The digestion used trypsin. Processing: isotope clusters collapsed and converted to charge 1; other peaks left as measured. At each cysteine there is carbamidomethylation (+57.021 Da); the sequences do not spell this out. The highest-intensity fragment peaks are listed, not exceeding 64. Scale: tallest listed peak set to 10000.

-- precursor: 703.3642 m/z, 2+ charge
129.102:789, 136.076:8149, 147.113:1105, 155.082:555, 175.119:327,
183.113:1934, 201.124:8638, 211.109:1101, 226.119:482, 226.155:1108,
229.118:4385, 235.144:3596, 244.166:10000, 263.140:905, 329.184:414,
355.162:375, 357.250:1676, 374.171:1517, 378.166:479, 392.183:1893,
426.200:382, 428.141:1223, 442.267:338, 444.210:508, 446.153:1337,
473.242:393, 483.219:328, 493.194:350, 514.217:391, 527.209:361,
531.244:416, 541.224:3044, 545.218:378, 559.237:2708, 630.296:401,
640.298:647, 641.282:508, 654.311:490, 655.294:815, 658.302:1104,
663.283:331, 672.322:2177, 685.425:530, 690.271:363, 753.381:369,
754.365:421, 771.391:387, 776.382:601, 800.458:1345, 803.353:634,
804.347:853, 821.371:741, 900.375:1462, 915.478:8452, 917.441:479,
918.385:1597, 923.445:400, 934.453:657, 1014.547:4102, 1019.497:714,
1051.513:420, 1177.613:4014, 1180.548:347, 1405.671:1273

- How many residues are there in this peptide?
  12 residues in total.

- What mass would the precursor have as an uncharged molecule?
  Neutral mass: 1404.714 Da; formula: (m/z − 1.00728) × 2.

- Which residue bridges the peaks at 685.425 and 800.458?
  The two peaks differ by 115.033; this matches aspartate (D), residue mass 115.027.

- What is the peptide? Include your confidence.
  EVYVDDNTLIPK
Confidence: firm

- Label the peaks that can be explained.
  147.113,y1
244.166,y2
357.250,y3
685.425,y6
800.458,y7
915.478,y8
1014.547,y9
1177.613,y10
229.118,b2
392.183,b3
129.102,y1-18
226.155,y2-18
211.109,b2-18
374.171,b3-18
473.242,b4-18
918.385,b8-18
201.124,a2
235.144,internal VY-28
263.140,internal VY
329.184,internal NTL
378.166,internal YVD
442.267,internal NTLI
444.210,internal DNTL
446.153,internal DDNT
493.194,internal YVDD
136.076,imm Y